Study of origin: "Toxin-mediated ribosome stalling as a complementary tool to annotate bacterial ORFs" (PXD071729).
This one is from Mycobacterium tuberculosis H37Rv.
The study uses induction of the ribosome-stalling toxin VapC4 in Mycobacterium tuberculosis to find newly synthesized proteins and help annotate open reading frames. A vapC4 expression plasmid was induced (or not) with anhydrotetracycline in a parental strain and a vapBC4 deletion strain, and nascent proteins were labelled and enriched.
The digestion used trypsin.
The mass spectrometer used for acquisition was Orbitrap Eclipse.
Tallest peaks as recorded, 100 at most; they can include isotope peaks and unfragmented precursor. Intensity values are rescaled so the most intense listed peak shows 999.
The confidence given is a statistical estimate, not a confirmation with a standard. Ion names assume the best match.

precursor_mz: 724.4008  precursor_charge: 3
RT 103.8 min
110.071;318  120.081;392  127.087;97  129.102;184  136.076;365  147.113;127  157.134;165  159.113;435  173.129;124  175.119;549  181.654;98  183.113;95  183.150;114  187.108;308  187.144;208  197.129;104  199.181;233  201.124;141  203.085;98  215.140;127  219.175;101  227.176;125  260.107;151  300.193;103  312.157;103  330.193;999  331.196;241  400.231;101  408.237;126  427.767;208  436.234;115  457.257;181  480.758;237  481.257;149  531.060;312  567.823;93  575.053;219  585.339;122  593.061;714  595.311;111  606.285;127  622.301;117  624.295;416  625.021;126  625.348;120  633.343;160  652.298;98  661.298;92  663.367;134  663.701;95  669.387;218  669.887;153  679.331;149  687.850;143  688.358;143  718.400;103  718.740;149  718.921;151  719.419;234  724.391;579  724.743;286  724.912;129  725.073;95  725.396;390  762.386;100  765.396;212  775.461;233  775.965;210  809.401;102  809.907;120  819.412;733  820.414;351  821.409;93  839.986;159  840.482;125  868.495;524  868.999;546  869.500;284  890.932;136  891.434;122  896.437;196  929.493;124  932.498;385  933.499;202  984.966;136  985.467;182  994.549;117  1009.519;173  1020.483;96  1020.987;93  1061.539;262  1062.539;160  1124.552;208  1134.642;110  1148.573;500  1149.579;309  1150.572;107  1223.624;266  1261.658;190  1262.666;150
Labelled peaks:
| m/z | ion |
|---|---|
| 175.12 | y1 +R |
| 585.34 | y5 |
| 427.77 | y7^2+ +LR |
| 669.39 | y12^2+ |
| 718.92 | y13^2+ +V |
| 775.46 | y14^2+ +L |
| 839.99 | y15^2+ +E |
| 868.50 | y16^2+ +G |
| 436.23 | b5 |
| 622.30 | b7 +GE |
| 1134.64 | y10-17 |
| 567.82 | y10-17^2+ |
| 157.13 | a2 |
| 408.24 | a5 |
| 718.40 | precursor-18^3+ |
| 718.74 | precursor-17^3+ |
| 110.07 | immonium H |
| 669.89 | y12^2+ iso1 |
| 719.42 | y13^2+ iso1 |
| 775.97 | y14^2+ iso1 |
| 840.48 | y15^2+ iso1 |
| 869.00 | y16^2+ iso1 |
| 869.50 | y16^2+ iso2 |
First choice: ALGGHGELVSVPAELRPALER
Confidence in the match: very high, 99%
PTMs: none
Calculated monoisotopic mass: 2170.1859 Da
Error: -2.4 ppm
Backbone bonds with an ion: 8 of 20
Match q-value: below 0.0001
From protein: Acetolactate synthase large subunit IlvG (ilvG, P9WG39)
Organism: Mycobacterium tuberculosis
Measured neutral mass: 2170.181 Da
Order not shown by the fragments: A1-H5, S10-E14, L15-R16, P17-E20
Probable second peptide in the scan: SVLSELGEMEVVR/2 at m/z 724.38, with b2 187.11, b3 300.19, y5 633.34, y6 762.39, y7 819.41, y8 932.50, y9 1061.54, y10 1148.57, y11 1261.66